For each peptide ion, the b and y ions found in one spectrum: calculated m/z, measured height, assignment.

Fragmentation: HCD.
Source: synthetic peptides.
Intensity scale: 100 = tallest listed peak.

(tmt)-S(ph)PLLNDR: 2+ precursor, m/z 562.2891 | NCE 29
[
175.119;57 = y1
290.146;5 = y2
397.169;91 = b1
404.189;13 = y3
517.273;13 = y4
607.305;14 = b3
720.389;10 = b4
727.410;100 = y6
834.432;5 = b5
949.459;17 = b6
]

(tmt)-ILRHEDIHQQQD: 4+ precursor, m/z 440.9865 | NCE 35
[
134.045;19 = y1
250.504;1 = b4+++
306.723;8 = b3++
331.861;6 = b6+++
343.254;3 = b1
375.253;6 = b4++
415.242;6 = b8+++
439.774;5 = b5++
456.338;2 = b2
457.928;12 = b9+++
497.288;100 = b6++
500.614;4 = b10+++
553.830;30 = b7++
612.439;3 = b3
622.359;34 = b8++
686.388;5 = b9++
993.568;9 = b6
1106.652;5 = b7
]

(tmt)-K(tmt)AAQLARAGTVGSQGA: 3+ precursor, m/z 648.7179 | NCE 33
[
147.076;100 = y2
275.135;36 = y3
294.218;29 = b1++
329.736;29 = b2++
362.167;7 = y4
365.255;57 = b3++
419.188;7 = y5
429.284;57 = b4++
485.826;36 = b5++
518.257;7 = y6
521.345;14 = b6++
599.395;21 = b7++
663.424;7 = b9++
713.948;36 = b10++
763.483;43 = b11++
791.993;64 = b12++
835.509;93 = b13++
899.539;50 = b14++
974.501;7 = y11
]

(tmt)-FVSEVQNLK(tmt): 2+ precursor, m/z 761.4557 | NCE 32
[
376.276;78 = y1
377.239;100 = b1
476.307;70 = b2
489.360;32 = y2
563.339;25 = b3
603.403;43 = y3
692.382;69 = b4
731.461;51 = y4
791.450;44 = b5
830.530;36 = y5
919.509;27 = b6
959.572;15 = y6
1033.552;27 = b7
1046.604;52 = y7
1145.673;35 = y8
1146.636;29 = b8
]

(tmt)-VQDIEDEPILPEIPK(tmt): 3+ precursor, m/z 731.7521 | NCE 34
[
237.168;3 = y2++
376.276;12 = y1
406.758;18 = y5++
463.300;3 = y6++
473.328;100 = y2
572.324;13 = b3
586.413;13 = y3
685.408;17 = b4
715.455;5 = y4
812.508;67 = y5
814.451;18 = b5
929.478;18 = b6
1058.520;56 = b7
1155.573;3 = b8
1268.657;19 = b9
1381.741;9 = b10
]

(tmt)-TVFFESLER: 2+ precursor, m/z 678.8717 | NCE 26
[
175.119;100 = y1
331.218;32 = b1
430.286;31 = b2
504.278;79 = y4
577.355;17 = b3
633.320;9 = y5
724.423;16 = b4
780.389;12 = y6
853.466;74 = b5
927.457;37 = y7
940.498;31 = b6
1026.526;38 = y8
1053.582;22 = b7
1182.624;79 = b8
]

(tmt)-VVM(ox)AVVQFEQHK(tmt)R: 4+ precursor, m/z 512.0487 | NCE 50
[
175.119;20 = y1
329.239;54 = b1
335.222;1 = y3++
399.251;3 = y4++
428.307;100 = b2
463.772;2 = y5++
532.377;1 = y2
537.306;4 = y6++
575.342;40 = b3
601.336;2 = y7++
646.380;18 = b4
650.870;3 = y8++
669.436;1 = y3
745.448;2 = b5
797.494;1 = y4
926.537;1 = y5
1073.605;2 = y6
]